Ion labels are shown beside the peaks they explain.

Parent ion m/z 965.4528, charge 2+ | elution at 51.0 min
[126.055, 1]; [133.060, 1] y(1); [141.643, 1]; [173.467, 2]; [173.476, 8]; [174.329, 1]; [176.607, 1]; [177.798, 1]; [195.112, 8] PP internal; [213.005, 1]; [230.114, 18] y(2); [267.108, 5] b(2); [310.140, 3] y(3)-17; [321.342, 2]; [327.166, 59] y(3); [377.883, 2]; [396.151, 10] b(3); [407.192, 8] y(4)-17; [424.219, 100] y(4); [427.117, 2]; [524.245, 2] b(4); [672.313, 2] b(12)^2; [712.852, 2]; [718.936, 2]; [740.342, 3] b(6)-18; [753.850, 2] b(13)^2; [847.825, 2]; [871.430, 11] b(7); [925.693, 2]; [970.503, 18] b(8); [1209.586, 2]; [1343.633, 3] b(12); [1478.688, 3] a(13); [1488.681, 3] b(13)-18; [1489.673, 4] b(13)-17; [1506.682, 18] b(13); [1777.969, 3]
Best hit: (+42.01)-SHEKSFLVSGDNYPPPN
Probability correct: 0.99
Runners-up: none
Modifications: acetylation on the N-terminus
Chemical formula: C86H124N22O29
Theoretical neutral mass: 1928.8905 Da
Explained intensity: 89%
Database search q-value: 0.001
Protein match: Protein lifeguard 1 (GRINA, Q7Z429)
Residues: 2-18
Organism: Homo sapiens
Observed mass: 1928.891 Da
Stretches of unproven order: S1-H2, S5-L7, S9-N12

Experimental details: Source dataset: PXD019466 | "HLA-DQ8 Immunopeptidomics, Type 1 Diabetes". The specimen is from Homo sapiens. Sample conditions: material: B lymphoblastoid cells (EBV-transformed), HLA-DQ8 immunopurified peptides; extract: anti-HLA-DQ immunoaffinity, acid elution. Keep in mind that nobody digested this sample with a protease before measuring it. The measurements were made on Orbitrap Fusion.